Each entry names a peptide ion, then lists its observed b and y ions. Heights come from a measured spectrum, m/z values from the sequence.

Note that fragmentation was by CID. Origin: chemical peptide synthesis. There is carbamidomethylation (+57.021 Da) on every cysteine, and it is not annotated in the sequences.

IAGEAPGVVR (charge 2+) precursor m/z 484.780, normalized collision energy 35
• 175.119 [1.0] y1
• 185.128 [22.0] b2
• 242.150 [4.0] b3
• 274.187 [6.0] y2
• 371.193 [17.0] b4
• 392.719 [4.0] y8^2+
• 428.238 [7.0] y9^2+
• 430.277 [2.0] y4
• 442.230 [32.0] b5
• 527.330 [72.0] y5
• 598.367 [40.0] y6
• 695.372 [6.0] b8
• 727.410 [4.0] y7
• 784.431 [100.0] y8
• 794.441 [3.0] b9
• 855.468 [14.0] y9

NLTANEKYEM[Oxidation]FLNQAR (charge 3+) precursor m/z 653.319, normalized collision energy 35
• 228.134 [6.0] b2
• 329.182 [2.0] b3
• 374.215 [2.0] y3
• 448.226 [2.0] y7^2+
• 488.258 [7.0] y4
• 601.342 [4.0] y5
• 605.774 [2.0] b10^2+
• 643.305 [4.0] b6
• 679.308 [4.0] b11^2+
• 722.848 [3.0] y11^2+
• 735.850 [3.0] b12^2+
• 748.410 [3.0] y6
• 779.870 [11.0] y12^2+
• 815.388 [29.0] y13^2+
• 856.901 [10.0] b14^2+
• 865.912 [100.0] y14^2+
• 892.420 [2.0] b15^2+
• 895.445 [1.0] y7

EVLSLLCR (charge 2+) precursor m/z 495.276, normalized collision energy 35
• 175.119 [8.0] y1
• 229.118 [13.0] b2
• 324.679 [28.0] y5^2+
• 335.150 [54.0] y2
• 342.202 [8.0] b3
• 381.221 [38.0] y6^2+
• 429.234 [3.0] b4
• 430.755 [2.0] y7^2+
• 448.234 [100.0] y3
• 542.318 [7.0] b5
• 561.318 [48.0] y4
• 648.350 [66.0] y5
• 655.403 [6.0] b6
• 761.434 [34.0] y6
• 815.433 [3.0] b7

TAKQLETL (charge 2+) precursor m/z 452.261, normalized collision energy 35
• 132.102 [7.3] y1
• 173.092 [19.5] b2
• 215.126 [7.3] b4^2+
• 233.150 [70.8] y2
• 301.187 [4.9] b3
• 336.190 [2.4] b6^2+
• 362.192 [19.5] y3
• 386.714 [85.4] b7^2+
• 429.246 [21.9] b4
• 542.330 [39.0] b5
• 603.335 [9.8] y5
• 671.372 [100.0] b6
• 731.430 [53.7] y6
• 772.420 [43.9] b7

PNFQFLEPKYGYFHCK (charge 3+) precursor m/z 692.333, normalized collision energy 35
• 212.103 [5.0] b2
• 307.143 [5.0] y2
• 359.171 [8.0] b3
• 377.671 [2.0] y5^2+
• 406.181 [1.0] y6^2+
• 444.202 [4.0] y3
• 487.230 [9.0] b4
• 551.761 [3.0] y8^2+
• 591.271 [17.0] y4
• 600.287 [67.0] y9^2+
• 632.822 [4.0] b10^2+
• 634.298 [12.0] b5
• 661.332 [6.0] b11^2+
• 664.808 [17.0] y10^2+
• 721.350 [17.0] y11^2+
• 742.864 [2.0] b12^2+
• 747.382 [7.0] b6
• 754.334 [4.0] y5
• 794.884 [41.0] y12^2+
• 811.356 [15.0] y6
• 816.398 [2.0] b13^2+
• 858.914 [39.0] y13^2+
• 876.425 [18.0] b7
• 884.928 [6.0] b14^2+
• 932.448 [100.0] y14^2+
• 964.943 [3.0] b15^2+
• 973.478 [5.0] b8
• 974.419 [22.0] y7
• 989.469 [48.0] y15^2+
• 1101.573 [2.0] b9
• 1102.514 [2.0] y8
• 1199.567 [9.0] y9
• 1328.609 [1.0] y10

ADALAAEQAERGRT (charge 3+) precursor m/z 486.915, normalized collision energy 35
• 187.071 [3.0] b2
• 258.108 [6.0] b3
• 309.670 [2.0] y5^2+
• 345.188 [1.0] y6^2+
• 371.193 [8.0] b4
• 409.217 [4.0] y7^2+
• 442.230 [9.0] b5
• 473.739 [4.0] y8^2+
• 509.257 [42.0] y9^2+
• 513.267 [2.0] b6
• 544.776 [100.0] y10^2+
• 563.778 [2.0] b11^2+
• 601.318 [14.0] y11^2+
• 636.836 [22.0] y12^2+
• 670.339 [2.0] b13^2+
• 694.350 [4.0] y13^2+

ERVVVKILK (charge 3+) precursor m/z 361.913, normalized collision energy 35
• 147.113 [23.1] y1
• 187.144 [2.6] y3^2+
• 242.648 [15.4] b4^2+
• 251.192 [10.3] y4^2+
• 260.197 [17.9] y2
• 286.151 [7.7] b2
• 292.182 [5.1] b5^2+
• 300.726 [10.3] y5^2+
• 350.260 [35.9] y6^2+
• 356.229 [100.0] b6^2+
• 373.281 [33.3] y3
• 385.219 [23.1] b3
• 399.794 [5.1] y7^2+
• 412.771 [28.2] b7^2+
• 469.313 [38.5] b8^2+
• 477.845 [23.1] y8^2+
• 484.288 [56.4] b4
• 501.376 [33.3] y4
• 583.356 [43.6] b5
• 600.444 [15.4] y5
• 711.451 [10.3] b6
• 824.535 [2.6] b7

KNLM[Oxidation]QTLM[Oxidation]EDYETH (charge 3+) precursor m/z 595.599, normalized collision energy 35
• 243.145 [4.8] b2
• 257.124 [7.1] y2
• 275.119 [2.4] y4^2+
• 316.165 [2.4] b5^2+
• 356.229 [4.8] b3
• 366.689 [22.6] b6^2+
• 386.167 [8.3] y3
• 397.154 [4.8] y6^2+
• 423.231 [14.3] b7^2+
• 470.671 [85.7] y7^2+
• 496.749 [58.3] b8^2+
• 503.265 [13.1] b4
• 527.213 [19.0] y8^2+
• 549.230 [38.1] y4
• 561.270 [47.6] b9^2+
• 577.737 [51.2] y9^2+
• 618.784 [23.8] b10^2+
• 631.323 [10.7] b5
• 641.766 [7.1] y10^2+
• 664.257 [33.3] y5
• 700.315 [16.7] b11^2+
• 715.284 [11.9] y11^2+
• 732.371 [28.6] b6
• 764.837 [7.1] b12^2+
• 771.826 [8.3] y12^2+
• 793.300 [81.0] y6
• 815.360 [15.5] b13^2+
• 828.848 [19.0] y13^2+
• 845.455 [36.9] b7
• 940.335 [100.0] y7
• 992.490 [3.6] b8
• 1053.419 [6.0] y8

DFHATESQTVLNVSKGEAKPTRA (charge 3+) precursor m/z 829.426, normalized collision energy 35
• 386.719 [6.0] y7^2+
• 400.162 [12.0] b3
• 415.230 [3.0] y8^2+
• 444.257 [11.0] y4
• 458.693 [2.0] b8^2+
• 471.199 [9.0] b4
• 479.277 [3.0] y9^2+
• 522.793 [4.0] y10^2+
• 572.352 [11.0] y5
• 615.293 [2.0] b11^2+
• 629.349 [6.0] y12^2+
• 643.389 [13.0] y6
• 672.315 [3.0] b12^2+
• 685.891 [9.0] y13^2+
• 701.289 [5.0] b6
• 721.849 [2.0] b13^2+
• 735.425 [15.0] y14^2+
• 765.365 [6.0] b14^2+
• 772.431 [6.0] y7
• 785.949 [21.0] y15^2+
• 788.321 [7.0] b7
• 849.979 [4.0] y16^2+
• 857.923 [2.0] b16^2+
• 893.495 [26.0] y17^2+
• 916.380 [3.0] b8
• 922.445 [4.0] b17^2+
• 958.016 [29.0] y18^2+
• 1008.540 [75.0] y19^2+
• 1017.427 [2.0] b9
• 1022.011 [4.0] b19^2+
• 1044.580 [100.0] y10
• 1112.588 [6.0] y21^2+
• 1116.496 [3.0] b10
• 1143.648 [3.0] y11
• 1229.580 [4.0] b11
• 1257.691 [3.0] y12
• 1343.623 [2.0] b12
• 1370.775 [2.0] y13
• 1442.691 [2.0] b13

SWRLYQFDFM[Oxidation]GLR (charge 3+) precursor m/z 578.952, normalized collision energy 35
• 175.119 [6.0] y1
• 215.614 [2.0] b3^2+
• 246.634 [8.0] y4^2+
• 272.156 [1.0] b4^2+
• 274.119 [11.0] b2
• 288.203 [6.0] y2
• 320.168 [30.0] y5^2+
• 345.224 [63.0] y3
• 353.687 [10.0] b5^2+
• 377.681 [17.0] y6^2+
• 417.716 [39.0] b6^2+
• 430.220 [12.0] b3
• 451.215 [50.0] y7^2+
• 491.251 [57.0] b7^2+
• 492.260 [69.0] y4
• 515.245 [31.0] y8^2+
• 543.304 [22.0] b4
• 548.764 [57.0] b8^2+
• 596.776 [12.0] y9^2+
• 622.298 [30.0] b9^2+
• 639.328 [98.0] y5
• 653.318 [8.0] y10^2+
• 695.816 [36.0] b10^2+
• 706.367 [34.0] b5
• 724.327 [7.0] b11^2+
• 731.369 [53.0] y11^2+
• 754.355 [100.0] y6
• 780.869 [15.0] b12^2+
• 824.409 [7.0] y12^2+
• 834.426 [55.0] b6
• 901.424 [77.0] y7
• 981.494 [15.0] b7
• 1029.482 [6.0] y8
• 1096.521 [16.0] b8
• 1243.589 [2.0] b9

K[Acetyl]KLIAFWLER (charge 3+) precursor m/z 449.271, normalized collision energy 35
• 175.119 [4.0] y1
• 209.126 [5.0] y3^2+
• 299.208 [9.0] b2
• 302.166 [48.0] y4^2+
• 304.162 [38.0] y2
• 372.244 [63.0] b6^2+
• 375.700 [58.0] y5^2+
• 411.219 [7.0] y6^2+
• 412.292 [2.0] b3
• 417.246 [100.0] y3
• 465.284 [51.0] b7^2+
• 521.826 [34.0] b8^2+
• 525.376 [8.0] b4
• 586.347 [7.0] b9^2+
• 596.413 [41.0] b5
• 603.325 [71.0] y4
• 743.481 [41.0] b6
• 750.393 [12.0] y5
• 821.430 [2.0] y6
• 929.561 [5.0] b7

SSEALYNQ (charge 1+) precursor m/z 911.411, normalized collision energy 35
• 261.119 [2.0] y2
• 375.151 [6.0] b4
• 424.183 [48.0] y3
• 488.235 [30.0] b5
• 537.267 [21.0] y4
• 608.304 [14.0] y5
• 651.298 [100.0] b6
• 737.346 [18.0] y6
• 765.341 [55.0] b7
• 824.378 [2.0] y7

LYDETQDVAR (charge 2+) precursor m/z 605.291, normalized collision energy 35
• 175.119 [2.0] y1
• 246.156 [7.0] y2
• 277.155 [21.0] b2
• 345.224 [7.0] y3
• 392.182 [8.0] b3
• 460.251 [17.0] y4
• 467.217 [1.0] y8^2+
• 521.224 [13.0] b4
• 548.749 [18.0] y9^2+
• 588.310 [36.0] y5
• 622.272 [5.0] b5
• 689.358 [24.0] y6
• 750.330 [5.0] b6
• 818.400 [14.0] y7
• 865.357 [5.0] b7
• 933.427 [100.0] y8
• 964.426 [7.0] b8
• 1035.463 [4.0] b9
• 1096.491 [4.0] y9